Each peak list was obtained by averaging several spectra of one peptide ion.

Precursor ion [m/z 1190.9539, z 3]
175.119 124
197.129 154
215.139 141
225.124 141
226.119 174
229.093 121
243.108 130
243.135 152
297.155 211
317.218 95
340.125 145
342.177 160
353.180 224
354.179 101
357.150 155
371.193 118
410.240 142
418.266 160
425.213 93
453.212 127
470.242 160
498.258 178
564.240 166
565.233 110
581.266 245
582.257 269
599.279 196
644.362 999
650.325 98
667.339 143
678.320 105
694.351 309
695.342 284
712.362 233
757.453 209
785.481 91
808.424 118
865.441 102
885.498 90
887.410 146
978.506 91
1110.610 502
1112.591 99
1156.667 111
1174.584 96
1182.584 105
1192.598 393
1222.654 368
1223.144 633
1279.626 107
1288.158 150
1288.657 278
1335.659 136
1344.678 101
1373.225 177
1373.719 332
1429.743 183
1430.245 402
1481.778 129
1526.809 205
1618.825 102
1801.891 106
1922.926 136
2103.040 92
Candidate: ELQNNILGLMPQAILSSEHGSLN(+0.98)PQQLPETAVK
How sure: probable, 95%
Calculated mass: 3569.8399 Da
Intensity explained: 68%
Organism: Escherichia coli
Residues the ladder does not order: E1-L2, G8-L9, Q12-L15, S16-N23, P28-E29, A31-K33
Assignments: a2 (215.14), b2-H2O (225.12), internal PQ (226.12), internal NN (229.09), internal QN (243.11), b2 (243.14), internal PQA (297.16), y3 (317.22), internal NNI (342.18), b3-H2O (353.18), internal PQQ (354.18), internal QNN (357.15), b3 (371.19), internal PQAI (410.24), y4 (418.27), internal LQNN (470.24), internal PETAV (498.26), b5-H2O (581.27), b5-NH3 (582.26), b5 (599.28), y6 (644.36), b6-H2O (694.35), b6-NH3 (695.34), b6 (712.36), y7 (757.45), b7-NH3 (808.42), b8-NH3 (865.44), y8 (885.50), b9-NH3 (978.51), y10 (1110.61), y22 2+ (1174.58), y23 2+ (1223.14), b24 2+ (1279.63), y24 2+ (1288.66), y26 2+ (1373.72), y27 2+ (1430.25), b30-H2O 2+ (1618.83), y18 (1922.93)

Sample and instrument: The sample was obtained from Escherichia coli. Method used for fragmentation: HCD.